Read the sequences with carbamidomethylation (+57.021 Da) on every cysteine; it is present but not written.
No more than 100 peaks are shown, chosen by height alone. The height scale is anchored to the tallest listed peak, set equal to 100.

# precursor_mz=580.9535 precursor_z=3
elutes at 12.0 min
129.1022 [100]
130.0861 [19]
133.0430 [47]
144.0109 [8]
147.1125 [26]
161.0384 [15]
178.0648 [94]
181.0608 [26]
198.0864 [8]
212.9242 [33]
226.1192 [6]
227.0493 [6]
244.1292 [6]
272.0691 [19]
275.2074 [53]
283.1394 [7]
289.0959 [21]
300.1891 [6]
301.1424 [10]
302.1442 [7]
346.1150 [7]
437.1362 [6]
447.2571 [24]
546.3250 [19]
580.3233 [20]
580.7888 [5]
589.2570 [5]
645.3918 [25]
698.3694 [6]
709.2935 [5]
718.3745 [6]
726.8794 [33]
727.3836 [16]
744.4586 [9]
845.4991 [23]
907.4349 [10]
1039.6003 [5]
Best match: CQGGNNAGHTVVVGDKK
Estimated probability: 0.99
Mods: only the fixed ones
Formula: C70H117N25O25S
Calculated monoisotopic mass: 1739.8373 Da
Precursor neutral mass: 1739.839 Da
Ions assigned: 129.10 = y1-H2O; 130.09 = y1-NH3; 133.04 = a1; 147.11 = y1; 244.13 = internal-DK; 272.07 = b2-NH3; 275.21 = y2; 289.10 = b2; 300.19 = internal-TVV; 346.12 = b3; 447.26 = y4; 546.33 = y5; 589.26 = b12-H2O++; 645.39 = y6; 698.37 = y14++; 726.88 = y15++; 727.38 = y15++ iso1; 744.46 = y7; 845.50 = y8

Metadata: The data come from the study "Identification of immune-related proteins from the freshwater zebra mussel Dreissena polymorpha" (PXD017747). The sample comes from Dreissena polymorpha. Digestion: trypsin. Analysis was carried out on Q Exactive HF.